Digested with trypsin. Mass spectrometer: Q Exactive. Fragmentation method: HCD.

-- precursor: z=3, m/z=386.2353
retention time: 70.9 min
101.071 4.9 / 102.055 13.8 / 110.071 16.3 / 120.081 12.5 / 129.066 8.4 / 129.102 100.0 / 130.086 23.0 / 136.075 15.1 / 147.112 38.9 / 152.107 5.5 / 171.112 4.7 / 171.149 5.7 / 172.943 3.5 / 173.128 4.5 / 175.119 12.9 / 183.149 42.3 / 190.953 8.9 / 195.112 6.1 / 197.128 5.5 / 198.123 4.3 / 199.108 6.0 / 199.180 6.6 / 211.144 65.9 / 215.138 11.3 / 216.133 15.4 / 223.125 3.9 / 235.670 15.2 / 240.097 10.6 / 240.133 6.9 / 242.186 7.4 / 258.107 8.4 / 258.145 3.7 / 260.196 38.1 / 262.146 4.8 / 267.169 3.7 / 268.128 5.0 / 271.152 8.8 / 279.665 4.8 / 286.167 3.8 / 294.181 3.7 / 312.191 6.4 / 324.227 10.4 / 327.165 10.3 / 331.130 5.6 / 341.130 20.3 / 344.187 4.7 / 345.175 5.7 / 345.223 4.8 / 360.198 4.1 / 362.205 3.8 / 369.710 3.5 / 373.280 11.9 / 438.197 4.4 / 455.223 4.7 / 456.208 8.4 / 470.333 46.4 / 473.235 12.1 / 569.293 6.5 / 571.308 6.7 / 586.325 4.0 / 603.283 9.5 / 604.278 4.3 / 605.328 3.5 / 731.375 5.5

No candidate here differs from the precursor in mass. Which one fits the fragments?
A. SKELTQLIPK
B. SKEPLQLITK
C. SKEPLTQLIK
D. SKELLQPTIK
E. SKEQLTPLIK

Choice E (SKEQLTPLIK). Ion types: b and y; matched: 6 for A, 3 for B, 5 for C, 4 for D and 9 for E.

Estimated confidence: 99%
Assignments: imm Q 101.071, imm E 102.055, y1-H2O 129.102, y1-NH3 130.086, y1 147.112, b2-H2O 198.123, b2-NH3 199.108, b2 216.133, y4^2+ 235.670, y2-H2O 242.186, y2 260.196, int(LTP-H2O) 294.181, int(LTP) 312.191, int(PLI) 324.227, b3-H2O 327.165, b6^2+ 344.187, b3 345.175, y3 373.280, b4-H2O 455.223, b4-NH3 456.208, y4 470.333, b4 473.235, b5-NH3 569.293